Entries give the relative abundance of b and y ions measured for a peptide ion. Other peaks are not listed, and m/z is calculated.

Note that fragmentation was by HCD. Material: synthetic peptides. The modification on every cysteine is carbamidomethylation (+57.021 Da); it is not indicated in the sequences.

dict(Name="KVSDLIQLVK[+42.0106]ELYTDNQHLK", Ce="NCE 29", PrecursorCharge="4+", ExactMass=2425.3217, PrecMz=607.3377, peak_list={147.113: (24, "y1"), 260.197: (12, "y2"), 272.160: (5, "b5++"), 328.703: (7, "b6++"), 392.732: (17, "b7++"), 397.256: (5, "y3"), 428.220: (7, "y7++"), 430.230: (12, "b4"), 509.751: (5, "y8++"), 510.603: (5, "y12+++"), 525.314: (13, "y4"), 543.314: (100, "b5"), 548.298: (7, "y13+++"), 566.293: (13, "y9++"), 630.815: (14, "y10++"), 639.357: (14, "y5"), 656.398: (52, "b6"), 715.867: (79, "y11++"), 754.384: (17, "y6"), 765.402: (44, "y12++"), 784.456: (47, "b7"), 821.944: (41, "y13++"), 855.432: (55, "y7"), 885.973: (15, "y14++"), 897.540: (21, "b8"), 996.609: (6, "b9"), 1018.495: (43, "y8"), 1131.579: (31, "y9"), 1260.622: (27, "y10")})

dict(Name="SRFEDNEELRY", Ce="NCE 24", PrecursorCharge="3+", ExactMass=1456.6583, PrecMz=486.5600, peak_list={182.081: (10, "y1"), 226.137: (3, "y3++"), 244.140: (8, "b2"), 260.629: (3, "b4++"), 290.658: (2, "y4++"), 318.143: (5, "b5++"), 338.182: (31, "y2"), 355.179: (2, "y5++"), 375.164: (9, "b6++"), 391.209: (5, "b3"), 412.201: (3, "y6++"), 439.686: (21, "b7++"), 451.266: (100, "y3"), 504.207: (4, "b8++"), 520.251: (19, "b4"), 580.309: (83, "y4"), 635.278: (30, "b5"), 638.799: (9, "b10++"), 709.352: (23, "y5"), 749.321: (32, "b6"), 823.394: (2, "y6"), 878.364: (15, "b7"), 1007.406: (3, "b8")})

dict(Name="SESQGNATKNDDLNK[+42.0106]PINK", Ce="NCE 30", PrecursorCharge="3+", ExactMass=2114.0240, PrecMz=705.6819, peak_list={147.113: (10, "y1"), 217.082: (81, "b2"), 261.156: (29, "y2"), 304.114: (9, "b3"), 374.240: (3, "y3"), 378.224: (2, "y6++"), 432.173: (3, "b4"), 471.293: (100, "y4"), 641.398: (28, "y5"), 670.862: (14, "y11++"), 721.386: (22, "y12++"), 755.441: (50, "y6"), 756.904: (16, "y13++"), 813.926: (16, "y14++"), 822.877: (3, "b15++"), 842.437: (99, "y15++"), 868.525: (22, "y7"), 906.466: (13, "y16++"), 949.982: (96, "y17++"), 983.552: (10, "y8"), 1014.503: (3, "y18++"), 1098.579: (9, "y9"), 1212.622: (23, "y10"), 1247.513: (11, "b12"), 1340.717: (4, "y11")})

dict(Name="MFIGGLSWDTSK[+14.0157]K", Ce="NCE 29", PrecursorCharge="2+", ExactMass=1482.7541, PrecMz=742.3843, peak_list={147.113: (2, "y1"), 279.116: (78, "b2"), 289.223: (1, "y2"), 376.255: (2, "y3"), 392.200: (11, "b3"), 449.222: (4, "b4"), 477.303: (15, "y4"), 506.243: (6, "b5"), 518.277: (2, "y9++"), 546.788: (25, "y10++"), 592.330: (11, "y5"), 603.330: (63, "y11++"), 619.327: (2, "b6"), 676.864: (25, "y12++"), 706.359: (2, "b7"), 778.409: (14, "y6"), 865.441: (36, "y7"), 978.525: (11, "y8"), 1007.466: (2, "b9"), 1035.547: (23, "y9"), 1092.568: (100, "y10"), 1205.652: (50, "y11"), 1352.721: (6, "y12")})

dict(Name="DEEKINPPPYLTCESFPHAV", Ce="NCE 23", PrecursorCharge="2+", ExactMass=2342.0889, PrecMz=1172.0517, peak_list={326.182: (4, "y3"), 374.119: (8, "b3"), 423.235: (33, "y4"), 502.214: (11, "b4"), 615.298: (28, "b5"), 657.336: (5, "y6"), 729.341: (100, "b6"), 807.885: (10, "y14++"), 826.394: (15, "b7"), 985.496: (8, "y17++"), 1047.456: (9, "y9"), 1050.017: (9, "y18++"), 1077.994: (16, "b18++"), 1113.512: (34, "b19++"), 1114.538: (12, "y19++"), 1296.647: (4, "b11"), 1614.762: (13, "y14")})

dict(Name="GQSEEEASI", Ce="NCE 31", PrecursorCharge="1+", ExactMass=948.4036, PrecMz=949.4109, peak_list={186.087: (100, "b2"), 219.134: (36, "y2"), 273.119: (57, "b3"), 290.171: (13, "y3"), 402.162: (42, "b4"), 419.214: (11, "y4"), 531.205: (43, "b5"), 660.247: (39, "b6"), 731.284: (37, "b7"), 818.316: (18, "b8")})

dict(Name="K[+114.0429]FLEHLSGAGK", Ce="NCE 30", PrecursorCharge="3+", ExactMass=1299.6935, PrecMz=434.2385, peak_list={147.113: (18, "y1"), 204.134: (32, "y2"), 266.658: (2, "y6++"), 275.171: (8, "y3"), 332.193: (22, "y4"), 335.188: (40, "y7++"), 385.203: (10, "b5++"), 399.709: (15, "y8++"), 419.225: (100, "y5"), 441.745: (2, "b6++"), 456.251: (63, "y9++"), 485.261: (8, "b7++"), 513.772: (4, "b8++"), 529.785: (70, "y10++"), 532.309: (55, "y6"), 549.291: (10, "b9++"), 632.340: (9, "b4"), 669.368: (30, "y7"), 769.399: (10, "b5"), 798.410: (27, "y8"), 911.495: (16, "y9"), 969.515: (2, "b7"), 1058.563: (9, "y10")})